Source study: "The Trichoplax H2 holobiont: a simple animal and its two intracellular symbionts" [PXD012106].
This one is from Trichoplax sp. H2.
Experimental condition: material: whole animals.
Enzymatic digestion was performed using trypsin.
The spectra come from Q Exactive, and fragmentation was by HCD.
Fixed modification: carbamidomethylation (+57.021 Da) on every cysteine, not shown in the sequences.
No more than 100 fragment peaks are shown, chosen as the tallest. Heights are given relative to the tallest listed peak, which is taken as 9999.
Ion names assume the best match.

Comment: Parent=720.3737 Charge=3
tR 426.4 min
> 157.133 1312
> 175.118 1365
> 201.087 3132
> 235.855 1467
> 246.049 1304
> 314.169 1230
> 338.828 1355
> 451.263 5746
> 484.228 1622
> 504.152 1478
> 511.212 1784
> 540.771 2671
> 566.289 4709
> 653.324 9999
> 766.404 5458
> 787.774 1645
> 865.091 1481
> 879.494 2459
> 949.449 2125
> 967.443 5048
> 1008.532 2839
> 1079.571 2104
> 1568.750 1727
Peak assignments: 175.118 (y1); 451.263 (y3); 566.289 (y4); 653.324 (y5); 766.404 (y6); 879.494 (y7); 1008.532 (y8); 1079.571 (y9); 967.443 (b8); 949.449 (b8-H2O); 201.087 (internal-AE); 314.169 (internal-LAE)
Peptide call: QTQSDFFLLAELLSDYIR
Confidence in the match: confident, 99%
Precursor neutral mass: 2158.099 Da | Order not shown by the fragments: Q1-L8, Y16-I17